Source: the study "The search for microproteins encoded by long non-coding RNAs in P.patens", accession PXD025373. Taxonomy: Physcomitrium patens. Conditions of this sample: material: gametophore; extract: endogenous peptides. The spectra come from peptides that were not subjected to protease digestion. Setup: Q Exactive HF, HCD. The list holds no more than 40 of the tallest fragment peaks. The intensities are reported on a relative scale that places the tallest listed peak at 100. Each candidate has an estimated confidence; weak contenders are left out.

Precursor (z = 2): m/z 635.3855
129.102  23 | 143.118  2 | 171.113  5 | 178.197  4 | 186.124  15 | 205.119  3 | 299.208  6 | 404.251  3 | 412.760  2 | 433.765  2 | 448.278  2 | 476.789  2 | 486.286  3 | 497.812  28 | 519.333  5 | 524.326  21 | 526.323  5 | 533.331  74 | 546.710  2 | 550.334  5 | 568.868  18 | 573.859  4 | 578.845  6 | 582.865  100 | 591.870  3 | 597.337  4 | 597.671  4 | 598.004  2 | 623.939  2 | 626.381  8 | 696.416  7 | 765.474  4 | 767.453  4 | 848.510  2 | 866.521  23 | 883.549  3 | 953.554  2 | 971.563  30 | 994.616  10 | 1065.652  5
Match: IGKPARAATKAVS
Confidence: almost certain, 99%
Calculated mass: 1268.7565 Da; Precursor error: -0.0 ppm; Matched intensity: 80%; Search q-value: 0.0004; Protein: Carbonic anhydrase (LOC112286940, A0A7I4BP56); Residues: 217-229; Taxon: Physcomitrium patens; Observed mass: 1268.756 Da
Explained peaks:
129.102  23 [unknown] | 143.118  2 [a2+] | 171.113  5 [b2+] | 178.197  4 [unknown] | 186.124  15 [internal-GK] | 205.119  3 [y2+] | 299.208  6 [b3+] | 404.251  3 [y4+] | 412.760  2 [unknown] | 433.765  2 [b9++] | 448.278  2 [unknown] | 476.789  2 [unknown] | 486.286  3 [y10++] | 497.812  28 [b10++] | 519.333  5 [unknown] | 524.326  21 [b11-H2O++] | 526.323  5 [unknown] | 533.331  74 [b11++] | 546.710  2 [unknown] | 550.334  5 [y11++] | 568.868  18 [unknown] | 573.859  4 [b12-H2O++] | 578.845  6 [y12++] | 582.865  100 [b12++] | 591.870  3 [unknown] | 597.337  4 [unknown] | 597.671  4 [unknown] | 598.004  2 [unknown] | 623.939  2 [unknown] | 626.381  8 [precursor-H2O++] | 696.416  7 [unknown] | 765.474  4 [b8+] | 767.453  4 [unknown] | 848.510  2 [b9-H2O+] | 866.521  23 [b9+] | 883.549  3 [unknown] | 953.554  2 [y10-H2O+] | 971.563  30 [y10+] | 994.616  10 [b10+] | 1065.652  5 [b11+]